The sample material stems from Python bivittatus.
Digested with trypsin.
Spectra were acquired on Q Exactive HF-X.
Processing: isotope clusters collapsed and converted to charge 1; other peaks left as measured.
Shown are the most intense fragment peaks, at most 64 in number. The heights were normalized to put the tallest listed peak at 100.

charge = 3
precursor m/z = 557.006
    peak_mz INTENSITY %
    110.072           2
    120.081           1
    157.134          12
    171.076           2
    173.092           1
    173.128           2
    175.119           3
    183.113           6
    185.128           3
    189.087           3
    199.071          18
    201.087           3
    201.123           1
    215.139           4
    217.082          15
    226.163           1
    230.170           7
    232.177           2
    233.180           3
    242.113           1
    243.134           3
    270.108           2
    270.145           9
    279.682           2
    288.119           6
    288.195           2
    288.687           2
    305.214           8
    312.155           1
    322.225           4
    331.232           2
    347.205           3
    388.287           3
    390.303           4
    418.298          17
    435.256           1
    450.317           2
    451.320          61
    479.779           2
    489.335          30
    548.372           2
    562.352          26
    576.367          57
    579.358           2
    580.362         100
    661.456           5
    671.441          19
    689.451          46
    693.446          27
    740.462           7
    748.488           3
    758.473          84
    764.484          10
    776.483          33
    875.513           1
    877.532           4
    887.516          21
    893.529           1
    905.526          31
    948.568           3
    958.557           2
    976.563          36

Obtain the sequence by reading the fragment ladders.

Precursor at m/z 557.006 and 3+, hence neutral mass 1667.996 Da.

Reading from the C-terminal end, the y series starts at water plus a proton (19.018):
y1 451.320: +432.302 = K(+304.21)
y2 580.362: +129.042 = E
y3 693.446: +113.084 = L/I
y4 764.484: +71.038 = A
y5 893.529: +129.045 = E
Gap from the last y ion to MH+: 775.47 = a gap (residues unknown)

b series, N-terminal residue first, counted from a proton (1.007):
b1 418.298: +417.291 = L/I with the terminal +304.21
b2 489.335: +71.037 = A
b3 576.367: +87.032 = S
b4 689.451: +113.084 = L/I
b5 776.483: +87.032 = S
b6 905.526: +129.043 = E
b7 976.563: +71.037 = A
Going from the last b ion to the whole peptide (MH+ minus water): 674.43 = a gap (residues unknown)

So the match is (tmtpro)-LASLSEAIEK(tmtpro), and its mass works out to 1667.995 Da. Caveat: nothing in these steps tells L from I.

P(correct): 99%
Fragment ions:
- 157.134: internal AI-CO
- 173.092: internal EA-CO
- 173.128: internal SL-CO
- 183.113: internal SL-H2O
- 185.128: internal AI
- 189.087: internal SE-CO
- 199.071: internal SE-H2O
- 201.087: internal EA
- 201.123: internal SL
- 215.139: internal IE-CO
- 217.082: internal SE
- 226.163: y1++
- 243.134: internal IE
- 270.108: internal SEA-H2O
- 288.119: internal SEA
- 305.214: intact tag
- 390.303: a1
- 418.298: b1
- 451.320: y1
- 489.335: b2
- 548.372: a3
- 562.352: y2-H2O
- 576.367: b3
- 580.362: y2
- 661.456: a4
- 671.441: b4-H2O
- 689.451: b4
- 693.446: y3
- 748.488: a5
- 758.473: b5-H2O
- 764.484: y4
- 776.483: b5
- 875.513: y5-H2O
- 877.532: a6
- 887.516: b6-H2O
- 893.529: y5
- 905.526: b6
- 948.568: a7
- 958.557: b7-H2O
- 976.563: b7